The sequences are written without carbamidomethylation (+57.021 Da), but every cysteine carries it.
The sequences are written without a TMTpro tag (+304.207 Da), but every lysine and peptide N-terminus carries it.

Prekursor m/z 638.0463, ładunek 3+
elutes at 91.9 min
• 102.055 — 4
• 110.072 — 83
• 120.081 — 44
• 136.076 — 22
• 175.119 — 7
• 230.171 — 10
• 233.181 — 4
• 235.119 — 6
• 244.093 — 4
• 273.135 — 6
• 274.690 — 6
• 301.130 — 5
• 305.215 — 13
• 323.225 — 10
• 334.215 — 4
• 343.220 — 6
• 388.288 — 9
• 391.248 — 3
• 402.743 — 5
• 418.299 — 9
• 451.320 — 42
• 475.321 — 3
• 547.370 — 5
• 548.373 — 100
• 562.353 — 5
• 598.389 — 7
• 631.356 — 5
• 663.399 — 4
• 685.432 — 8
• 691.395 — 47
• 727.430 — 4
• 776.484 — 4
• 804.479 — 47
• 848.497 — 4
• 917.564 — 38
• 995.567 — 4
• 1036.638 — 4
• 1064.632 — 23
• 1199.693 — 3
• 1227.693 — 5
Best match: LGSEILFYHPK, confident, 99%
Modified residues: only the fixed ones
Calculated mass: 1911.1115 Da
Mass error: +2.9 ppm
Share of listed intensity explained: 88%
Taxon: Homo sapiens
Neutral mass: 1911.117 Da
Order not shown by the fragments: none
Interpreted peaks:
mz,ion
548.373,y2
110.072,Imm-H
804.479,b5
691.395,b4
120.081,Imm-F
451.320,y1
917.564,b6
1064.632,b7
136.076,Imm-Y
305.215,cleaved tag
418.299,b1
685.432,y3
273.135,internal YH-CO
343.220,y3++
235.119,internal HP
274.690,y2++
301.130,internal YH
1227.693,b8
562.353,b3
1036.638,a7
995.567,y5
663.399,a4
848.497,y4
102.055,Imm-E
776.484,a5
1199.693,a8
475.321,b2

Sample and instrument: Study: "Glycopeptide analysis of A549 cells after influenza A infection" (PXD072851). Enzyme: trypsin. Fragmentation was done with HCD.